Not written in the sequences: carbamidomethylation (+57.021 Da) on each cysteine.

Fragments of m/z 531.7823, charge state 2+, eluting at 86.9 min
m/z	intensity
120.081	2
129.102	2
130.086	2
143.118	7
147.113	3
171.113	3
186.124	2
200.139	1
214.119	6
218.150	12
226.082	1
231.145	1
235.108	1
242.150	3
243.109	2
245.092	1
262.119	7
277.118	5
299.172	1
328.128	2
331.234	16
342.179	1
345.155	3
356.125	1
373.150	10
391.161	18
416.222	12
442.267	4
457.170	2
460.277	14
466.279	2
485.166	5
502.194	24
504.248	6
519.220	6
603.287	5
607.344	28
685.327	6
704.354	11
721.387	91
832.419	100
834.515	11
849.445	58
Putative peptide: QVNNFEALK (about even, 55%); QNVNFEALK (about even, 40%)
These differ by one swap of neighbours.
Assignments for the first candidate:
721.387,y6
607.344,y5
391.161,internal NFE
331.234,y3
460.277,y4
373.150,internal NFE-H2O
603.287,b5
442.267,y4-H2O
147.113,y1
129.102,y1-H2O
130.086,y1-NH3
120.081,immonium F
342.179,b3
200.139,a2

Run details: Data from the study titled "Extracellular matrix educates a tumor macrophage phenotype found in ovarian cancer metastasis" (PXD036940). Organism(s): Homo sapiens. Experimental condition: clinical group: ovarian cancer metastasis; extract: ECM enrichment, urea solubilization, trypsin digest. Cleaved with trypsin. MS used: Q Exactive.